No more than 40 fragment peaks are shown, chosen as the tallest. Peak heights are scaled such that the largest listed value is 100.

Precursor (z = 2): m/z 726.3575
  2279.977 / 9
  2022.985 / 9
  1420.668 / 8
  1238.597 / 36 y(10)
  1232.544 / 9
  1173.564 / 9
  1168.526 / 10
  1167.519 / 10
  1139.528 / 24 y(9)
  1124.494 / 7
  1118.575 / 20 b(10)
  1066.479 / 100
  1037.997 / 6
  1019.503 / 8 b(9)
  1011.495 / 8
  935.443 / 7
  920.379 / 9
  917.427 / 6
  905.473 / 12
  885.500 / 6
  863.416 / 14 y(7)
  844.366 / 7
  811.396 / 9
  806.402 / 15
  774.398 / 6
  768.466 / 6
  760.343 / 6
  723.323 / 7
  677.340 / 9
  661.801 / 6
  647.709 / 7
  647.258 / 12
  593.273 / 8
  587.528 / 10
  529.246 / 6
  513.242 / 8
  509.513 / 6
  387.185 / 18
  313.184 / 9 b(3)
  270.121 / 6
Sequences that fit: {"NVVEFSKSQVEW": "90%"}
Elemental formula: C66H98N16O21 | Mass error: -6.1 ppm | Share of listed intensity explained: 23% | Cleavages seen: 5 of 11 | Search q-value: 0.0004 | Protein match: Cleavage and polyadenylation specificity factor subunit 2 (CPSF2, Q9P2I0) | Residues: 275-286 | Taxon: Homo sapiens | Observed mass: 1450.700 Da

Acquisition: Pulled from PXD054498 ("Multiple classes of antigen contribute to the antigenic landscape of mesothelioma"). The sample is from Homo sapiens. Sample conditions: material: pleural effusion cells; clinical group: epithelioid malignant pleural mesothelioma; extract: HLA class I peptides (W6/32 immunoprecipitation). Digestion enzyme: none used. Mass spectrometer used: Bruker Daltonics timsTOF series.